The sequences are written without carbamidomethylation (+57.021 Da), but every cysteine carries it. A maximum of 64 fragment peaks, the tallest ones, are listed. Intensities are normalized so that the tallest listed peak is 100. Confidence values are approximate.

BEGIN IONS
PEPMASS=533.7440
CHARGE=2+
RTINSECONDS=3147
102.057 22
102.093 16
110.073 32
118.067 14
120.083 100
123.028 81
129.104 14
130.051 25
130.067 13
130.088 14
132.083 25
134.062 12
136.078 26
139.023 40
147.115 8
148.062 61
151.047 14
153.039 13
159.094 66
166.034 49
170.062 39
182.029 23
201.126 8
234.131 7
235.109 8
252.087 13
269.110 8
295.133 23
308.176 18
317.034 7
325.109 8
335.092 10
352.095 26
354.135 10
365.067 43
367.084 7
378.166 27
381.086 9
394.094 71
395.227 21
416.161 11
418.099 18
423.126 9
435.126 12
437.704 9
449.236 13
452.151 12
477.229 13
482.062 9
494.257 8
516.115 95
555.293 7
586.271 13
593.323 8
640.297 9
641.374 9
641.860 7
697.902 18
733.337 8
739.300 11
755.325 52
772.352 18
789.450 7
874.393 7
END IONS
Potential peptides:
- WGLHYDFE (prob. 0.90)
PTMs: none
Mass error: +16.7 ppm
Share of listed intensity explained: 25%
Cleavages seen: 3 of 7
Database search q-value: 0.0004
Labelled peaks: F immonium 120.083; W immonium 159.094; y1 148.062; H immonium 110.073; Y immonium 136.078; y1-H2O 130.051; y2 295.133; b6 772.352; b4 494.257

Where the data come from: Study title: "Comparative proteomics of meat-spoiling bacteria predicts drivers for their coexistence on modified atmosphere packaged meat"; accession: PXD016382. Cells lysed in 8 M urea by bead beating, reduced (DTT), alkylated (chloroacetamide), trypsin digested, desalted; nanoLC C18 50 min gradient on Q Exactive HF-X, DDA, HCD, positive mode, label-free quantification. Peptides were generated by digestion with trypsin. Recorded with HCD fragmentation (instrument: Q Exactive HF-X).